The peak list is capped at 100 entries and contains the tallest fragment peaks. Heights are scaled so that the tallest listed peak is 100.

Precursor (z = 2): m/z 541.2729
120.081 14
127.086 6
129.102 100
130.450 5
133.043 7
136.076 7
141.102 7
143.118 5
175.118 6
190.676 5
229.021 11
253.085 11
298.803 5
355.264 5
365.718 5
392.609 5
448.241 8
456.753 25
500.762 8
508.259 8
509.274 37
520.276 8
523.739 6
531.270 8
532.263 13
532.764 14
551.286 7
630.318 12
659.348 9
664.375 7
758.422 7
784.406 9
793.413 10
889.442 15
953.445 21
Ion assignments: y2 +M[Oxidation]S 253.085; y5 +KVA 551.286; y6 +I 664.375; y7 +E 793.413; y8 +C[Carbamidomethyl] 953.445; b5 659.348; b6 +V 758.422; y8-CH4SO 889.442; parent-CH4SO^2 509.274; parent-H2O^2 532.263; parent-NH3^2 532.764; immonium C(cam) 133.043
Peptide candidates:
* KC[Carbamidomethyl]EIKVAM[Oxidation]S (prob. 99%)
Chemical formula: C44H80N12O15S2; Calculated mass: 1080.5308 Da; Precursor error: +0.5 ppm; Intensity explained: 36%; Taxon: Homo sapiens; Measured neutral mass: 1080.531 Da; Order taken from the database: M8-S9

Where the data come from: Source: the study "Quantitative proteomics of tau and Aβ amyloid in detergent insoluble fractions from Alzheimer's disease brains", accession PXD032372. organism=Homo sapiens. Sample details: material: frontal cortex; clinical group: Alzheimer's disease. The enzyme used for digestion was Lys-N. Recorded with HCD fragmentation (instrument: Orbitrap Eclipse).